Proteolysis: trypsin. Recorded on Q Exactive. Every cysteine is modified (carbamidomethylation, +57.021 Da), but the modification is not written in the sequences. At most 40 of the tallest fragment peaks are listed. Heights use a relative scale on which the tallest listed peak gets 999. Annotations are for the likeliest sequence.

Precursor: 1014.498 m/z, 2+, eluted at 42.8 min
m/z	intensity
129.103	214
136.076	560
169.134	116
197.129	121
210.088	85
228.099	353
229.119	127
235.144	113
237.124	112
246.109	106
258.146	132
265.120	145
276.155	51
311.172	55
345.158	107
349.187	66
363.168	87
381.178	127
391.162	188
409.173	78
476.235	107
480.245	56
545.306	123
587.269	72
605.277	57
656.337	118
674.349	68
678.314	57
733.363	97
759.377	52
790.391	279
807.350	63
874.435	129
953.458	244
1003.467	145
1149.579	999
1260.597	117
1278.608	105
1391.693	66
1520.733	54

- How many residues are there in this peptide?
  18 residues.

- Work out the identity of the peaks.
  y10 = 1149.579 | immonium Y = 136.076 | b3-18 = 228.099 | y7 = 790.391 | y8 = 953.458 | y1-18 = 129.103 | b4-18 = 391.162 | internal TY = 265.120 | y2-18 = 258.146 | internal VE = 229.119 | a4 = 381.178 | internal PVYGK = 545.306 | internal PV = 197.129 | y11-18 = 1260.597 | internal PV-28 = 169.134 | internal TY-28 = 237.124 | y4 = 476.235 | b3 = 246.109 | y11 = 1278.608 | y6 = 733.363 | b4 = 409.173 | y5-18 = 587.269 | internal PVYGKE = 674.349 | y12 = 1391.693 | internal YGK = 349.187 | y5 = 605.277 | y13 = 1520.733 | y2 = 276.155

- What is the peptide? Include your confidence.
  GSTYVELEPVYGKEAEEK (prob. 0.99)